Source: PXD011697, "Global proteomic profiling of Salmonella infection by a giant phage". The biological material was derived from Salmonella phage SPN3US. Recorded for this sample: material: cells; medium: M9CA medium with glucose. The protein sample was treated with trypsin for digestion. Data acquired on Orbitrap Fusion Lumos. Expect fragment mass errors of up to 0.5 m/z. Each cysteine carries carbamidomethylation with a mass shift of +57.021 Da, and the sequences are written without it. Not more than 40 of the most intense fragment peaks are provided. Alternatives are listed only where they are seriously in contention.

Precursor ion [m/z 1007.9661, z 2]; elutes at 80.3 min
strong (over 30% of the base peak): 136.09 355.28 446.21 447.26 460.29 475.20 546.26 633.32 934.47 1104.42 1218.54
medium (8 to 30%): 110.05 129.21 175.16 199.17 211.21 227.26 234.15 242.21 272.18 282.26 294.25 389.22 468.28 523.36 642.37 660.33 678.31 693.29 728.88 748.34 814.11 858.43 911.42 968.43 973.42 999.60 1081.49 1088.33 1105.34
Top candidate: [-17.0265]-QNYGLTHNGIWDWGQSR [0.90]
Modifications: cyclisation to pyroglutamate on the N-terminus
Elemental formula: C90H123N27O27
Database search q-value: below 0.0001
Neutral mass: 2013.918 Da
Order not fixed by the main ion series: Q1-Y3, G14-S16
Ion assignments: 110.05 H immonium, 136.09 Y immonium, 175.16 y1, 389.22 b3, 446.21 b4, 447.26 y4, 633.32 y5, 642.37 b6-H2O, 660.33 b6, 678.31 y11(2+), 728.88 y12(2+), 748.34 y6, 814.11 y14(2+), 911.42 b8, 934.47 y7, 968.43 b9, 1081.49 b10, 1104.42 y9, 1105.34 y9 iso1, 1218.54 y10